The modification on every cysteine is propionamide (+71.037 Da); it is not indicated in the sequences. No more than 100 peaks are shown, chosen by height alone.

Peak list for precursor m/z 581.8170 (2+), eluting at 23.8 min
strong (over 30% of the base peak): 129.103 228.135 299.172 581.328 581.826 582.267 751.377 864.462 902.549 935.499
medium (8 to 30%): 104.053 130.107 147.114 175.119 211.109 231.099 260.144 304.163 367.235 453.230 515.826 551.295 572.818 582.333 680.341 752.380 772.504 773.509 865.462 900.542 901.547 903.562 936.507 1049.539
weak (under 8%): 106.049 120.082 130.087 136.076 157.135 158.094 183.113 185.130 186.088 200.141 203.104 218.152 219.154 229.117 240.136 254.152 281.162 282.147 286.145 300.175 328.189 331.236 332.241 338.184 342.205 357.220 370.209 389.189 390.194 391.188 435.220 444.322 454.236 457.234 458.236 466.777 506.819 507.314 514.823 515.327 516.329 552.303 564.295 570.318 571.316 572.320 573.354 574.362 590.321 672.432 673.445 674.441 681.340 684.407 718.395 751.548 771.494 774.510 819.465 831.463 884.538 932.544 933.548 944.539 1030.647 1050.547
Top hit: LNALAENVYR
Confidence in the match: near certain, 99%
Modifications: none
Calculated monoisotopic mass: 1161.6142 Da
Error: +4.5 ppm
Cleavages seen: 8 of 9
Measured neutral mass: 1161.619 Da
Order not shown by the fragments: N7-V8
Explained peaks: Imm-Y at 136.076, y1-NH3 at 158.094, y1 at 175.119, a2 at 200.141, b2-NH3 at 211.109, b2 at 228.135, b3-H2O at 281.162, b3-NH3 at 282.147, b3 at 299.172, b3 iso1 at 300.175, y2 at 338.184, internal NALA at 370.209, y4 at 551.295, y4 iso1 at 552.303, y5 at 680.341, y5 iso1 at 681.340, y6 at 751.377, y6 iso1 at 752.380, y7 at 864.462, y7 iso1 at 865.462, y8 at 935.499, y8 iso1 at 936.507, y9 at 1049.539, y9 iso1 at 1050.547

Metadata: The sample was prepared from Desulfofundulus sp. TPOSR. The sample was digested using trypsin. For these measurements the instrument was Orbitrap Exploris 480 and fragmentation was done by HCD.